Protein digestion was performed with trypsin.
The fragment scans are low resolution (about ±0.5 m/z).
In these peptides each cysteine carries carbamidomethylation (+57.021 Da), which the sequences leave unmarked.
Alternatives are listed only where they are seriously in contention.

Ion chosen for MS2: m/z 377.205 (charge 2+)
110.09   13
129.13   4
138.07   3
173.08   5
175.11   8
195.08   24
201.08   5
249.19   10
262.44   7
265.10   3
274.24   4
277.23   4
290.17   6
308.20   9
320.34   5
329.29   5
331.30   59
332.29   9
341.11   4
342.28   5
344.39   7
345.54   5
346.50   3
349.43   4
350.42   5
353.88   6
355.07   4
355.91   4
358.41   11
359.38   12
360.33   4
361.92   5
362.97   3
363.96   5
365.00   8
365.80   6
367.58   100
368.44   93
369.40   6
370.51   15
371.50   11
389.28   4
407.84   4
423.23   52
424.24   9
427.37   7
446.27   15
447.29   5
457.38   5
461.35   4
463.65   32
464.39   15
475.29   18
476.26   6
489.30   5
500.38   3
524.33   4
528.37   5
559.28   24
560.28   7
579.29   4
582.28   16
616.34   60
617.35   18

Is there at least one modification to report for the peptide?
No, none to report.

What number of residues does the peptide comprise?
Residue count: 7.

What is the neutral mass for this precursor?
Evaluating 2 × (m/z − 1.00728) gives 752.395 Da.

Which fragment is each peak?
[(175.11, "y1 +R"), (331.30, "y3 +VG"), (446.27, "y4 +D"), (559.28, "y5 +I"), (616.34, "y6 +G"), (195.08, "b2 +HG"), (308.20, "b3 +I"), (423.23, "b4 +D"), (579.29, "b6 +VG"), (290.17, "b3-H2O"), (424.24, "b4 isotope"), (447.29, "y4 isotope"), (560.28, "y5 isotope"), (617.35, "y6 isotope")]

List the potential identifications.
HGIDVGR [0.99]

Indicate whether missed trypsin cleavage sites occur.
None were missed.

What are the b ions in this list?
b2, b3, b4 and b6.

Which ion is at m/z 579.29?
It is b6 at m/z 579.29: the first 6 residues (HGIDVG), charge 1+.

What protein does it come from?
Uncharacterized protein (CGI_10007879, K1PND3), residues 276 to 282; the same sequence is also encoded elsewhere (other genes: 1).